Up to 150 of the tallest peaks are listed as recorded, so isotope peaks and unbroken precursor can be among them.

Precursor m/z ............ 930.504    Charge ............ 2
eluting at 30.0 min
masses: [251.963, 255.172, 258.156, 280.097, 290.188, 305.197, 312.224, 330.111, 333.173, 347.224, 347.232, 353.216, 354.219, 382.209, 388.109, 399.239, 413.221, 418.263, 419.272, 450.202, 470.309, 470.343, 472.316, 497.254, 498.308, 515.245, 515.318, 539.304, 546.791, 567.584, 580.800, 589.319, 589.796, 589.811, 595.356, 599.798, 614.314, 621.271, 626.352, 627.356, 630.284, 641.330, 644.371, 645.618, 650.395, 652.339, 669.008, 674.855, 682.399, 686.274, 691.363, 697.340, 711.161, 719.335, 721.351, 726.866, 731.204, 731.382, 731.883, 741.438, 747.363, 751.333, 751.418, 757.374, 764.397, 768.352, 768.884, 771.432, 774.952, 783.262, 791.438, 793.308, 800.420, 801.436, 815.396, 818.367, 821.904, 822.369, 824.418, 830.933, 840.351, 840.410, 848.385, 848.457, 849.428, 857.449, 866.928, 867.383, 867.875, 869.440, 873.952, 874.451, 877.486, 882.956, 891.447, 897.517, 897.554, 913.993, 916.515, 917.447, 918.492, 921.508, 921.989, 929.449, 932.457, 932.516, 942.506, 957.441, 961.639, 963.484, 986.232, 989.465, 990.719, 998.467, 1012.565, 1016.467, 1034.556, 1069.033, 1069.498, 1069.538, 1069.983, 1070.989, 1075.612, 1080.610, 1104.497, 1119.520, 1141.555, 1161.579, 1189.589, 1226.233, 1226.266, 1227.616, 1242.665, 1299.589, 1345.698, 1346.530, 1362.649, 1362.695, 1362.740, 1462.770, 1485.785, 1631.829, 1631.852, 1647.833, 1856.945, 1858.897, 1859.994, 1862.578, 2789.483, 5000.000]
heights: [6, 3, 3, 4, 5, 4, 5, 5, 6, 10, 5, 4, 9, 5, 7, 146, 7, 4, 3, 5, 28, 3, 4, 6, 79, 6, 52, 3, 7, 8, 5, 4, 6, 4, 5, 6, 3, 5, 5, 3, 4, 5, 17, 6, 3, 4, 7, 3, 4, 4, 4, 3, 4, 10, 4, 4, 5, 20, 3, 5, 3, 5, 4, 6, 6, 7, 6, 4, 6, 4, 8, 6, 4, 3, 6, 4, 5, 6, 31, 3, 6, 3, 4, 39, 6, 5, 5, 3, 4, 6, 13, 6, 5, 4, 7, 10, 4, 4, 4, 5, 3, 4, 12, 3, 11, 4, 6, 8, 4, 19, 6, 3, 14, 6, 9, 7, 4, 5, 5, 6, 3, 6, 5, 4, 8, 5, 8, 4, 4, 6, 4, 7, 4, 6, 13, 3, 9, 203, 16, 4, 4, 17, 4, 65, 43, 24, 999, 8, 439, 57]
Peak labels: 347.232 (y3), 399.239 (b3), 418.263 (y4), 470.309 (a4), 498.308 (b4), 515.245 (internal PSSKN[Deamidated]), 515.318 (y5), 580.800 (y11-H2O²⁺), 589.811 (y11²⁺), 595.356 (b5), 626.352 (y6-H2O), 627.356 (y6-H2O isotope), 644.371 (y6), 682.399 (b6), 731.382 (y14²⁺), 731.883 (y14²⁺ isotope), 751.418 (b7-H2O), 757.374 (b14²⁺), 791.438 (y7), 824.418 (y15²⁺), 848.457 (y8), 857.449 (b16²⁺), 873.952 (y16²⁺), 874.451 (y16²⁺ isotope), 897.517 (b8), 921.508 (p-H2O²⁺), 921.989 (p-NH3²⁺), 963.484 (y9), 1012.565 (b9), 1161.579 (y11-NH3), 1345.698 (b12), 1362.695 (y13), 1647.833 (y15), 1859.994 (p)
Candidates, best first:
1. LVWVPSSKN[Deamidated]GFEPASLK (prob. 99%)
Modifications: deamidation on N9; Elemental formula: C87H134N20O25; Monoisotopic mass: 1858.9829 Da; Matched intensity: 61%; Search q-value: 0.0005; From protein: Myosin-9 (Myh9, Q8VDD5)

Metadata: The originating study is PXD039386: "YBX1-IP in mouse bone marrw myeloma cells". The material is from Mus musculus. Sample conditions: material: bone marrow myeloma cells; treatment: immunoprecipitation with anti-YBX1 antibody; extract: YBX1 immunoprecipitate, in-gel trypsin digest. The digesting enzyme was trypsin. Fragmentation was carried out by CID, with Q Exactive HF as the instrument.